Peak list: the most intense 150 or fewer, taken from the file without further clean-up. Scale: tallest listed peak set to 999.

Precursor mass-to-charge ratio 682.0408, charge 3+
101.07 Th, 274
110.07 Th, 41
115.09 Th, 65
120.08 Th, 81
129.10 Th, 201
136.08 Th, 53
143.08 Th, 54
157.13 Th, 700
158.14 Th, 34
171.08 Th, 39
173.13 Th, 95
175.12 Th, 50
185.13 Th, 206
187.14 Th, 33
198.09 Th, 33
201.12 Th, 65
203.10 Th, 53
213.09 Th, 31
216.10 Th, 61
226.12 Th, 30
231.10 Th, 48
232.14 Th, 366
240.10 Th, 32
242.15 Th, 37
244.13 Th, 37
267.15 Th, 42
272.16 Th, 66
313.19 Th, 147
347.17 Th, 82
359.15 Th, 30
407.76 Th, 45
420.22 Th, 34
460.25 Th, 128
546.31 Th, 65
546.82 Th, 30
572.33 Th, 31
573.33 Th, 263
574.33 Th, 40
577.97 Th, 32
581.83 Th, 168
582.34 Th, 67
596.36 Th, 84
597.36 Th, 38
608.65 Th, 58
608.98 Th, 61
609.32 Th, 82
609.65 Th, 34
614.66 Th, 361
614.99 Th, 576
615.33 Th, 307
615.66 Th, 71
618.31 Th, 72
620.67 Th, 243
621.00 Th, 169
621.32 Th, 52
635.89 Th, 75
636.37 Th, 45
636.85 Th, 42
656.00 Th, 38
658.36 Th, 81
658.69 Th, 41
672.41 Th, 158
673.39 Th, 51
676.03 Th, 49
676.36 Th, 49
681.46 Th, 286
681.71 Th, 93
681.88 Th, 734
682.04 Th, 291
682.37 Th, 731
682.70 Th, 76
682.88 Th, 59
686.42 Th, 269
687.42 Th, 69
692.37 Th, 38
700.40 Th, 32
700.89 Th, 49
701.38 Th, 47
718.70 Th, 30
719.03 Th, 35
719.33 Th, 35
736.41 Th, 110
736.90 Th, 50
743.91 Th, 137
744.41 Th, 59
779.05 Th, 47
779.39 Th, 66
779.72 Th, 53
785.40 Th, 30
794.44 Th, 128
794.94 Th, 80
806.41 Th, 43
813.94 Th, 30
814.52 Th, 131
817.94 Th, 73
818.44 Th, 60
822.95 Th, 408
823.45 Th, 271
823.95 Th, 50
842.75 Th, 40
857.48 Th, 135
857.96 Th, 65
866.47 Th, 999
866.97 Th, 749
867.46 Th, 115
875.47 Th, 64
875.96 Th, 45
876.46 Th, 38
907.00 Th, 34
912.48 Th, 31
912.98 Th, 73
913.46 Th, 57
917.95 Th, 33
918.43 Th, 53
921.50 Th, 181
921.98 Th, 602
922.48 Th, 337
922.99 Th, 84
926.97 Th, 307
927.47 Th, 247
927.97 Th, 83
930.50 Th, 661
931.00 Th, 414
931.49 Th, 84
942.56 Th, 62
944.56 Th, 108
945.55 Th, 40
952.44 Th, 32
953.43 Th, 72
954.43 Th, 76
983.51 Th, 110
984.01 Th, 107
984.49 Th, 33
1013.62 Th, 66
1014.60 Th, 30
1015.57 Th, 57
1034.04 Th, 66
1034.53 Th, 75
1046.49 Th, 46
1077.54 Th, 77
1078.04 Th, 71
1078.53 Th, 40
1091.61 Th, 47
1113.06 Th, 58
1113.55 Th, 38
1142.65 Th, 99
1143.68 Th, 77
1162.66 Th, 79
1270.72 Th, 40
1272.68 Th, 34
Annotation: 101.07: immonium Q, 157.13: a2, 158.14: a2 iso1, 175.12: y1, 185.13: b2, 198.09: int QS-H2O, 216.10: int QS, 232.14: y2, 242.15: int IQ, 313.19: b3, 347.17: y3, 407.76: y7²⁺, 460.25: y4, 573.33: y5, 620.67: y17³⁺, 621.00: y17³⁺ iso1, 658.36: y18³⁺, 658.69: y18³⁺ iso1, 676.03: precursor-H2O³⁺, 676.36: precursor-H2O³⁺ iso1, 682.04: precursor³⁺, 686.42: y6, 687.42: y6 iso1, 700.40: y12²⁺, 743.91: y13²⁺, 744.41: y13²⁺ iso1, 794.44: y14²⁺, 794.94: y14²⁺ iso1, 813.94: y15-H2O²⁺, 814.52: y7, 822.95: y15²⁺, 823.45: y15²⁺ iso1, 823.95: y15²⁺ iso2, 857.96: y16-NH3²⁺, 866.47: y16²⁺, 866.97: y16²⁺ iso1, 867.46: y16²⁺ iso2, 907.00: b17²⁺, 921.50: y17-H2O²⁺, 921.98: y17-NH3²⁺, 922.48: y17-NH3²⁺ iso1, 922.99: y17-NH3²⁺ iso2, 930.50: y17²⁺, 931.00: y17²⁺ iso1, 931.49: y17²⁺ iso2, 942.56: y8, 1142.65: y10
Interpretation: AIQSGTSEKEAQKLLLDGR
How sure: near certain
Modified residues: none; Chemical formula: C86H150N26O31; Monoisotopic mass: 2043.0960 Da; Mass error: +2.2 ppm; Bonds covered: 16 of 18; Source protein: SLA1 homology domain-containing protein (Amuc_1423, B2UKX2); Organism: Akkermansia muciniphila; Neutral mass: 2043.101 Da; Residues the ladder does not order: E8-K9, E10-A11

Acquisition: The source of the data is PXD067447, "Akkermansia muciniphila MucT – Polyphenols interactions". Sampled organism(s): Akkermansia muciniphila ATCC BAA-835. The sample: strain: MucT (ATCC BAA-835); material: cells; medium: basal medium; treatment: vehicle control; time: 12 h. The protease used was trypsin. Fragmentation was carried out by HCD, with Orbitrap Exploris 480 as the instrument.